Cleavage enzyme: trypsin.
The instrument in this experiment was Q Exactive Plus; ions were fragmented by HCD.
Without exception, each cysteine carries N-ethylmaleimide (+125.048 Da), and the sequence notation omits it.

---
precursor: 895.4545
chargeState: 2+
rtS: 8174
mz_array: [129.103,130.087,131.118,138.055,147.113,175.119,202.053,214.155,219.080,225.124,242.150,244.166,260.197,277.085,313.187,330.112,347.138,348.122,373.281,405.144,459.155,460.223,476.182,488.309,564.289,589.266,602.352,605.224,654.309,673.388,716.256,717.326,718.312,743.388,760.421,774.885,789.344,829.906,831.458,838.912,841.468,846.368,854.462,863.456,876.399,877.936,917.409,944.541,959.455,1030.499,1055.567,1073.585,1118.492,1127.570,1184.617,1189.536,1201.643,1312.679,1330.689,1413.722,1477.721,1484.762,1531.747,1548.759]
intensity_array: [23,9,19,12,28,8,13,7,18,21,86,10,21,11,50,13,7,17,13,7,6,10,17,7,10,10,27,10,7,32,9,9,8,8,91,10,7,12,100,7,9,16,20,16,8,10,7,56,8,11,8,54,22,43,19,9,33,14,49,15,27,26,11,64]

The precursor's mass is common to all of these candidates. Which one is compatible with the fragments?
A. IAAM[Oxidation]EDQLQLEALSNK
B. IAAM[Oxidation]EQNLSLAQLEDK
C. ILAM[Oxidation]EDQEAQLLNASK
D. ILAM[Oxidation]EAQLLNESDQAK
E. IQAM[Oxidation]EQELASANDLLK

Best fit: E
Per candidate, the matched b and y ions number 2 for A, 2 for B, 2 for C, 2 for D and 23 for E.

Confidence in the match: firm
Fragment annotation: 831.458 is y8 | 760.421 is y7 | 242.150 is b2 | 1548.759 is y14 | 944.541 is y9 | 1073.585 is y10 | 313.187 is b3 | 1330.689 is y12 | 1201.643 is y11 | 673.388 is y6 | 147.113 is y1 | 602.352 is y5 | 1477.721 is y13 | 1484.762 is y14-CH4SO | 129.103 is y1-H2O | 260.197 is y2 | 225.124 is b2-NH3 | 1184.617 is y11-NH3 | 219.080 is internal AM[Oxidation] | 476.182 is internal QAM[Oxidation]E | 348.122 is internal AM[Oxidation]E | 863.456 is parent-CH4SO(2+) | 846.368 is b7 | 1413.722 is y13-CH4SO | 1312.679 is y12-H2O | 373.281 is y3 | 330.112 is internal AM[Oxidation]E-H2O | 829.906 is y15-H2O(2+) | 277.085 is internal M[Oxidation]E | 460.223 is b4 | 774.885 is y14(2+) | 589.266 is b5 | 130.087 is y1-NH3 | 717.326 is b6 | 1055.567 is y10-H2O | 959.455 is b8 | 743.388 is y7-NH3 | 405.144 is internal M[Oxidation]EQ | 347.138 is internal QAM[Oxidation] | 214.155 is a2 | 488.309 is y4 | 838.912 is y15(2+)